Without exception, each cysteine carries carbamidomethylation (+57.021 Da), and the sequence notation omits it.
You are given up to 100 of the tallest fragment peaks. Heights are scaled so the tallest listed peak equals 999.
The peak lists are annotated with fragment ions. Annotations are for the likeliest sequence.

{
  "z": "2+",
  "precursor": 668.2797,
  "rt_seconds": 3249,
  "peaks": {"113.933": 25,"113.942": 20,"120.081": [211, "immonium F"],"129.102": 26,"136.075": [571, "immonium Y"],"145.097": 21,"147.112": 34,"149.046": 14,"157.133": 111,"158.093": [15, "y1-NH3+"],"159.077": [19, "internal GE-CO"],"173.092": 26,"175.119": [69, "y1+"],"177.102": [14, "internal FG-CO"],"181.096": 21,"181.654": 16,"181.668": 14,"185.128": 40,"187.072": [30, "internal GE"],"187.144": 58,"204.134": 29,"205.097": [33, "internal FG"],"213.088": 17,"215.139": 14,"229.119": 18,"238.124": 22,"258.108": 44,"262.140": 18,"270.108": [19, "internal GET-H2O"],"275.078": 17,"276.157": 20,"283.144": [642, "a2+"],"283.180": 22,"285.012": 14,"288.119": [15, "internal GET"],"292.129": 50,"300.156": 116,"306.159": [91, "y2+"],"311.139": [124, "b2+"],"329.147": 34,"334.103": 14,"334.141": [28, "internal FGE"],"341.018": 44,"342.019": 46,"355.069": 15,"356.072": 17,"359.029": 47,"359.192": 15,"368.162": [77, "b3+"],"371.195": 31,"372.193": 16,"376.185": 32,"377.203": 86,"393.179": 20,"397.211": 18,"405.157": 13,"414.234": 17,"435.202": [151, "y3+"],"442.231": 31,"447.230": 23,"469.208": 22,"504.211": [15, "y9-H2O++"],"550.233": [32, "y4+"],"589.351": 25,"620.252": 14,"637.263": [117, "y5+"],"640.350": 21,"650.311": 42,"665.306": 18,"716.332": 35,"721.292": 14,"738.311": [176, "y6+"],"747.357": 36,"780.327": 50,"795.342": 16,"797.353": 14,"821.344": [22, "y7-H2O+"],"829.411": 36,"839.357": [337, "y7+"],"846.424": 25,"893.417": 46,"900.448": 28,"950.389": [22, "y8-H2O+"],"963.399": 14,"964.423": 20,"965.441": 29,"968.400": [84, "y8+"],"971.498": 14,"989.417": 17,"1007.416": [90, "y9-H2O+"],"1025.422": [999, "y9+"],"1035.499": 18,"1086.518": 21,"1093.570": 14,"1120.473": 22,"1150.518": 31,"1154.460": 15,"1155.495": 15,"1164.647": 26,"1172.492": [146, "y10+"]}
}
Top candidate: YFGETTSDEMR (99%)
PTMs: none | Chemical formula: C56H82N14O22S | Monoisotopic mass: 1334.5449 Da | Mass error: -0.0 ppm | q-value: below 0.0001 | Protein: Phosphoribosylformylglycinamidine synthase subunit PurL (purL, P9WHL7) | Position in protein: 78-88 | Species: Mycobacterium tuberculosis | Neutral mass: 1334.545 Da

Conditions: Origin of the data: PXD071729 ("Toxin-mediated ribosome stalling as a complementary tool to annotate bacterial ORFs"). The sample was sourced from Mycobacterium tuberculosis H37Rv. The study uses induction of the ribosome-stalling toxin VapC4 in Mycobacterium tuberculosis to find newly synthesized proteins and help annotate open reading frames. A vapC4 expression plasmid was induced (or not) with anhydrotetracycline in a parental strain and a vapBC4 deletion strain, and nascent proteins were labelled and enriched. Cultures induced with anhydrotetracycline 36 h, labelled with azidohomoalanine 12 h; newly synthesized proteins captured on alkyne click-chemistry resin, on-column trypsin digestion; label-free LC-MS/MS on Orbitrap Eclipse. Protease used: trypsin. Measurements were performed with Orbitrap Eclipse as the instrument.